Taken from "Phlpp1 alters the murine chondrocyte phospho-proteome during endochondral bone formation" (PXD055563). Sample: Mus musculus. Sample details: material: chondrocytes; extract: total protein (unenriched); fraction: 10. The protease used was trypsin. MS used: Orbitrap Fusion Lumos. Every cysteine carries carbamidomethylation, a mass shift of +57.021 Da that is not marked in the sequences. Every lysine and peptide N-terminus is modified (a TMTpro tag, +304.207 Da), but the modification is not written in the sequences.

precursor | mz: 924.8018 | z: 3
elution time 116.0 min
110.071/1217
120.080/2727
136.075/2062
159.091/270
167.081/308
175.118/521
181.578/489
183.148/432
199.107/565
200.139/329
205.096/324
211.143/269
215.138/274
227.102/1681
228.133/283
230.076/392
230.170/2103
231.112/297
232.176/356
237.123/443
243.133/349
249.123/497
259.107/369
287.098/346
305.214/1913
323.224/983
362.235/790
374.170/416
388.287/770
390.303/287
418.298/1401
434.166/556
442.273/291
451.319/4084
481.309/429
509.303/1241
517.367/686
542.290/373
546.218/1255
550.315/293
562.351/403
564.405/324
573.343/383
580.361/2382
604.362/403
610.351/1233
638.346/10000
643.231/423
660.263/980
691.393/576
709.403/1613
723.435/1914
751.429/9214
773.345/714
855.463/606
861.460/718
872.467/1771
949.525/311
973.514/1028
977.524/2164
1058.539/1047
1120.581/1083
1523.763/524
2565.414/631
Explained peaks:
- imm F, 120.080
- imm Y, 136.075
- IP-CO internal, 183.148
- PE-CO internal, 199.107
- NL-CO internal, 200.139
- FG internal, 205.096
- IP internal, 211.143
- EI-CO internal, 215.138
- PE internal, 227.102
- NL internal, 228.133
- DN internal, 230.076
- FT-H2O internal, 231.112
- EI internal, 243.133
- FT internal, 249.123
- GDN internal, 287.098
- intact tag, 305.214
- b1, 362.235
- PEF internal, 374.170
- FGDN internal, 434.166
- y1, 451.319
- a2, 481.309
- b2, 509.303
- PEFGD internal, 546.218
- y2-H2O, 562.351
- y2, 580.361
- a3, 610.351
- b3, 638.346
- PEFGDN internal, 660.263
- y3-H2O, 691.393
- y3, 709.403
- a4, 723.435
- b4, 751.429
- y4, 872.467
- a6, 949.525
- y5, 973.514
- b6, 977.524
- y6, 1120.581
- b11, 1523.763
Best candidate: GFEIPEFGDNLEFTYEEK (confident)
Precursor mass error: +0.3 ppm
Backbone bonds with an ion: 12 of 17
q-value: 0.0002
Protein match: Polynucleotide 5'-hydroxyl-kinase NOL9 (Nol9, Q3TZX8)
Protein positions: 483-500
Organism: Mus musculus
Order not fixed by the main ion series: P5-E6, F7-L11